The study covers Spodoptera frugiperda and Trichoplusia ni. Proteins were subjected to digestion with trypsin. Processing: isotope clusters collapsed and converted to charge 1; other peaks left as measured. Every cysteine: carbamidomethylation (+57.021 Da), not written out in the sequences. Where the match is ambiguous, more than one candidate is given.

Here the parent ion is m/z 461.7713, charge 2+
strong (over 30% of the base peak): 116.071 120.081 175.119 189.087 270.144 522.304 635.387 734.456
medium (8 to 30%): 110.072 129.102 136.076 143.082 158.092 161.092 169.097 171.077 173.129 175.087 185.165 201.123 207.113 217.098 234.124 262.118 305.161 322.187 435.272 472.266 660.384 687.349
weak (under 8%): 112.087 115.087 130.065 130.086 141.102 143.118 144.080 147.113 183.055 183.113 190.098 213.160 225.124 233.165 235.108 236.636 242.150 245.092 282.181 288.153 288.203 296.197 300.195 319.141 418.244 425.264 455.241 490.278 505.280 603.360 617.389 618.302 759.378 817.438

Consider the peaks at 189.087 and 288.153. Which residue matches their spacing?
The separation is 99.066, consistent with valine (V) at residue mass 99.068.

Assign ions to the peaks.
175.119: y1, 322.187: y2, 435.272: y3, 522.304: y4, 635.387: y5, 734.456: y6, 189.087: b2, 288.153: b3, 158.092: y1-NH3, 305.161: y2-NH3, 418.244: y3-NH3, 505.280: y4-NH3, 171.077: b2-H2O, 270.144: b3-H2O, 161.092: a2, 173.129: int. TV-CO, 183.113: int. TV-H2O, 185.165: int. VL-CO, 201.123: int. TV, 213.160: int. VL, 112.087: Imm-R-NH3, 120.081: Imm-F

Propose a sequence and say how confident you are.
STVLSIFR (prob. 0.99)

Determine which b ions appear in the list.
b2 and b3.

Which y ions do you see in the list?
y1, y2, y3, y4, y5 and y6.